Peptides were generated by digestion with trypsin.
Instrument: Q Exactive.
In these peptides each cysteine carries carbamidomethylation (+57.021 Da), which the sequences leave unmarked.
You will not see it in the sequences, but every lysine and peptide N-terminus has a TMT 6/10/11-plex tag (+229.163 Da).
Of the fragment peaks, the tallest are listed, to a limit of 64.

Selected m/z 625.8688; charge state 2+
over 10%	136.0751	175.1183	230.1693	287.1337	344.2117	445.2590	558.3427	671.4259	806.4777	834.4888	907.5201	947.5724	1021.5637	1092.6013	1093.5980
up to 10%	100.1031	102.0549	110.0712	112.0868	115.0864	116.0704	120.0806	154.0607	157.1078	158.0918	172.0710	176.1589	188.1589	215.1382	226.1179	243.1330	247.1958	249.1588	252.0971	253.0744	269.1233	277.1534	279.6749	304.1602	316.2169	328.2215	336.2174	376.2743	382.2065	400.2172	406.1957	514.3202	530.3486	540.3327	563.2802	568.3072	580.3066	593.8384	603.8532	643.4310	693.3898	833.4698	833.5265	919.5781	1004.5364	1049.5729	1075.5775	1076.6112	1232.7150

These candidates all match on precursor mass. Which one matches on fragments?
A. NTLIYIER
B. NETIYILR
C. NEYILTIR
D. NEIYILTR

The answer is A, NTLIYIER. Matched b and y ions stand at 13 for A, 4 for B, 4 for C and 4 for D.

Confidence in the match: almost certain, 99%
Fragment matches:
* 175.1183 = y1
* 671.4259 = b4
* 834.4888 = b5
* 558.3427 = b3
* 136.0751 = imm Y
* 230.1693 = intact tag
* 445.2590 = b2
* 344.2117 = b1
* 907.5201 = y7
* 287.1337 = y2-NH3
* 806.4777 = y6
* 947.5724 = b6
* 112.0868 = imm R-NH3
* 158.0918 = y1-NH3
* 580.3066 = y4
* 693.3898 = y5
* 1076.6112 = b7
* 316.2169 = a1
* 249.1588 = int. IY-CO
* 277.1534 = int. IY
* 530.3486 = a3
* 215.1382 = int. TL
* 304.1602 = y2
* 400.2172 = y3-NH3
* 102.0549 = imm E
* 643.4310 = a4
* 243.1330 = int. IE
* 563.2802 = y4-NH3
* 157.1078 = y1-H2O
* 540.3327 = b3-H2O
* 919.5781 = a6
* 328.2215 = int. TLI
* 406.1957 = int. YIE